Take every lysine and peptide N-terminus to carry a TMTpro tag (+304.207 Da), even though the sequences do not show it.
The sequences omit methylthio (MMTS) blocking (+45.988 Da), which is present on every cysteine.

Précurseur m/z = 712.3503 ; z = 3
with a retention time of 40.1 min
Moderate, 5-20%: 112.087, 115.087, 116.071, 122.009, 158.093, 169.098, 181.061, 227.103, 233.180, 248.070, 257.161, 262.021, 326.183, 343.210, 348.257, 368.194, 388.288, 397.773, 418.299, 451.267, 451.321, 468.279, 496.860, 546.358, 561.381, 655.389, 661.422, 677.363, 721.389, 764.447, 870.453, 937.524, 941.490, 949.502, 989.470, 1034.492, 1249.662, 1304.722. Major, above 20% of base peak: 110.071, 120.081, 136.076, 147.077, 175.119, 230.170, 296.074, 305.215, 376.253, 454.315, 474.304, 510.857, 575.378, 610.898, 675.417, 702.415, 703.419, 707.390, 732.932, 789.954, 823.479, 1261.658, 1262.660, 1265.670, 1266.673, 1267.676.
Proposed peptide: GKLIEAEDNM[Oxidation]NCQ, probability 99%
Elemental formula: C75[13C]14H149N19[15N]4O30S3 | Precursor mass error: -3.0 ppm | Explained intensity: 28% | Bonds covered: 10 of 12 | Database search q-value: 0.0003 | Species: Homo sapiens | Precursor neutral mass: 2134.029 Da | Cleavage: one end was not made by the enzyme
Assignments: y1 = 147.077, y2 = 296.074, intact tag = 305.215, b2++ = 397.773, b3++ = 454.315, b4++ = 510.857, b5++ = 575.378, b6++ = 610.898, b7++ = 675.417, b8++ = 732.932, b9++ = 789.954

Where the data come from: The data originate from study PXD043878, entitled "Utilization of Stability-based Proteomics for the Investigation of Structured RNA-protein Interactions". In terms of species, the sample is from Homo sapiens. Conditions of this sample: strain: LNCaP; material: nuclear lysate. The digestion used trypsin. The spectra come from Orbitrap Exploris 480, and fragmentation was by HCD.